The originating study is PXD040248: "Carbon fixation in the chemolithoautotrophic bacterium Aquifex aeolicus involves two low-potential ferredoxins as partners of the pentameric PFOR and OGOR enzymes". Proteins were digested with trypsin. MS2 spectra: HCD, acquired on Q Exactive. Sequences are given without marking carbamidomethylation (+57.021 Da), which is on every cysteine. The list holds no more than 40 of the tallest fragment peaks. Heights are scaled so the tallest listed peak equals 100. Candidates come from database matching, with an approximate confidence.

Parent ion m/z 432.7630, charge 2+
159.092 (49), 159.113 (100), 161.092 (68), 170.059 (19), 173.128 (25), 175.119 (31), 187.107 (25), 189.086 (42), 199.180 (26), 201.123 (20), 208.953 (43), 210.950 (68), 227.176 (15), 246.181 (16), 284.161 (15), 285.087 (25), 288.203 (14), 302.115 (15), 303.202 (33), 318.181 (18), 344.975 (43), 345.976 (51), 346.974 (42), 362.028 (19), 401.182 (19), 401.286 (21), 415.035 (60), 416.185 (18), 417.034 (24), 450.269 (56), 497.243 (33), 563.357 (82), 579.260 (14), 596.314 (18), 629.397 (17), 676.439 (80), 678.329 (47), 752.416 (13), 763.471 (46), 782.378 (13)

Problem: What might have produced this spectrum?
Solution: TSILFGVK
Chance of being right: 99%
Alternative assignments: none found

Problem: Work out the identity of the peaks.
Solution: a2 = 161.092; b2 = 189.086; y2 = 246.181; b3-H2O = 284.161; y3 = 303.202; internal LFG = 318.181; y4 = 450.269; y5 = 563.357; y6 = 676.439; y7 = 763.471